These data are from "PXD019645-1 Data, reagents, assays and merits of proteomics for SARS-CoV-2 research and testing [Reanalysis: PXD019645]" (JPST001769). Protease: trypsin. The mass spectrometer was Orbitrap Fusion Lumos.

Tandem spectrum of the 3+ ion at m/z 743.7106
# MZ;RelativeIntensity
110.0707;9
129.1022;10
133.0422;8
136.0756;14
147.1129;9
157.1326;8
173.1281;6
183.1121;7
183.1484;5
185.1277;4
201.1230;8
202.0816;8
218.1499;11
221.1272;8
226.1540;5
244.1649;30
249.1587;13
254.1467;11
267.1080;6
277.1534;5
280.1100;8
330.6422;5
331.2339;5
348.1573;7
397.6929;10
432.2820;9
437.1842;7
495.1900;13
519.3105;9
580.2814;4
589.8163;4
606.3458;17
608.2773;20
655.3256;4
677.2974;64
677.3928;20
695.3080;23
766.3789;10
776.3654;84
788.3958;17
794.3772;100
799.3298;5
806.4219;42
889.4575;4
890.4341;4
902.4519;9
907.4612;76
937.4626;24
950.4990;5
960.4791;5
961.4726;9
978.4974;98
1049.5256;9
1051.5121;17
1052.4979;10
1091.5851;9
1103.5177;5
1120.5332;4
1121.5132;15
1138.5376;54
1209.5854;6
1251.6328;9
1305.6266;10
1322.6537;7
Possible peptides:
1. HENNLSVLAISNMEASSTLAK, probability 99%
Calculated mass: 2228.1107 Da | Precursor error: -0.3 ppm | Bonds covered: 17 of 20 | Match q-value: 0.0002 | Stretches of unproven order: H1-E2, E14-A15
Peak annotations: {"b7": 794.3772, "b9": 978.4974, "b7-H2O": 776.3654, "b8": 907.4612, "b6-H2O": 677.2974, "y11": 1138.5376, "y8": 806.4219, "y9": 937.4626, "b6": 695.3080, "b5": 608.2773, "y10": 1051.5121, "y6": 606.3458, "y11-NH3": 1121.5132, "b4": 495.1900, "y2": 218.1499, "a7": 766.3789, "b7 2+": 397.6929, "y13-NH3": 1305.6266, "y1-H2O": 129.1022, "b9-NH3": 961.4726, "y1": 147.1129, "y5": 519.3105, "y12": 1251.6328, "y4": 432.2820, "b10": 1091.5851, "imm. H": 110.0707, "int SN": 202.0816, "y2-NH3": 201.1230, "int LA-CO": 157.1326, "b6 2+": 348.1573, "y13": 1322.6537, "b2": 267.1080, "b9-H2O": 960.4791, "y3": 331.2339, "a9": 950.4990, "b8-H2O": 889.4575, "int LA": 185.1277, "y11-H2O": 1120.5332, "b8-NH3": 890.4341, "a5": 580.2814, "b11 2+": 589.8163}